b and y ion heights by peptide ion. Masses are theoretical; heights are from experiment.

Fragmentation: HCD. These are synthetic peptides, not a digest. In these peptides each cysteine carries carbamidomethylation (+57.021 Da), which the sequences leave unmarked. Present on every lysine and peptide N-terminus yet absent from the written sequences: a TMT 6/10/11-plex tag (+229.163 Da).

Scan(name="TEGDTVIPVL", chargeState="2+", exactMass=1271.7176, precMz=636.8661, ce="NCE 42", mz=np.array([132.102, 231.170, 328.223, 331.218, 460.260, 517.282, 632.309, 733.357, 832.425, 945.509]), RelativeIntensity=np.array([3, 14, 30, 8, 13, 5, 68, 100, 60, 13]), ion=["y1", "y2", "y3", "b1", "b2", "b3", "b4", "b5", "b6", "b7"])

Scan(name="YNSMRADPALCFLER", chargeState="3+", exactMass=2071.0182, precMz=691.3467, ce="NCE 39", mz=np.array([175.119, 304.162, 393.234, 417.246, 441.229, 476.747, 507.276, 534.261, 564.314, 582.787, 594.308, 618.306, 674.848, 724.345, 725.349, 754.863, 828.397, 837.429, 840.403, 908.466, 1005.519, 1067.514, 1120.546, 1191.583]), RelativeIntensity=np.array([54, 5, 10, 4, 23, 4, 17, 100, 8, 4, 30, 18, 12, 17, 18, 11, 2, 14, 8, 8, 99, 6, 4, 6]), ion=["y1", "y2", "b1", "y3", "b5²⁺", "b6²⁺", "b2", "b7²⁺", "y4", "b8²⁺", "b3", "b9²⁺", "b10²⁺", "y5", "b4", "b11²⁺", "b12²⁺", "y6", "y14²⁺", "y7", "y8", "b7", "y9", "y10"])

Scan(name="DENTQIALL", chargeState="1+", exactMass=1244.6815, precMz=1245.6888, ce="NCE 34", mz=np.array([345.197, 474.240, 588.283, 689.330, 817.389, 930.473, 1001.510, 1114.594]), RelativeIntensity=np.array([21, 19, 25, 29, 100, 57, 53, 16]), ion=["b1", "b2", "b3", "b4", "b5", "b6", "b7", "b8"])

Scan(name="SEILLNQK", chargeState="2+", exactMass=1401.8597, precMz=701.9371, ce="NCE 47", mz=np.array([317.202, 376.276, 446.245, 504.334, 559.329, 618.377, 672.413, 731.461, 785.497, 844.545, 899.540]), RelativeIntensity=np.array([29, 20, 100, 7, 42, 8, 22, 4, 5, 2, 2]), ion=["b1", "y1", "b2", "y2", "b3", "y3", "b4", "y4", "b5", "y5", "b6"])

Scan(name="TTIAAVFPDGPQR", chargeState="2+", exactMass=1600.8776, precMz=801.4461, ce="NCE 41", mz=np.array([175.119, 331.218, 400.230, 432.266, 457.252, 545.350, 616.387, 669.331, 687.424, 786.492, 816.400, 933.561, 986.505, 1057.542]), RelativeIntensity=np.array([18, 15, 3, 21, 100, 11, 16, 2, 17, 8, 1, 2, 1, 2]), ion=["y1", "b1", "y3", "b2", "y4", "b3", "b4", "y6", "b5", "b6", "y7", "b7", "y9", "y10"])

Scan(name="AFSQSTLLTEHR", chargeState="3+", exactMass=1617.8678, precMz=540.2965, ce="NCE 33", mz=np.array([156.593, 175.119, 271.638, 301.207, 312.178, 328.180, 384.722, 435.246, 441.220, 448.276, 478.762, 535.308, 542.268, 655.352, 663.366, 750.398, 768.436, 851.446, 869.484, 956.516, 964.530]), RelativeIntensity=np.array([2, 22, 7, 8, 39, 14, 8, 3, 17, 28, 3, 38, 100, 95, 41, 21, 42, 33, 15, 15, 14]), ion=["y2²⁺", "y1", "y4²⁺", "b1", "y2", "y5²⁺", "y6²⁺", "y7²⁺", "y3", "b2", "y8²⁺", "b3", "y4", "y5", "b4", "b5", "y6", "b6", "y7", "y8", "b7"])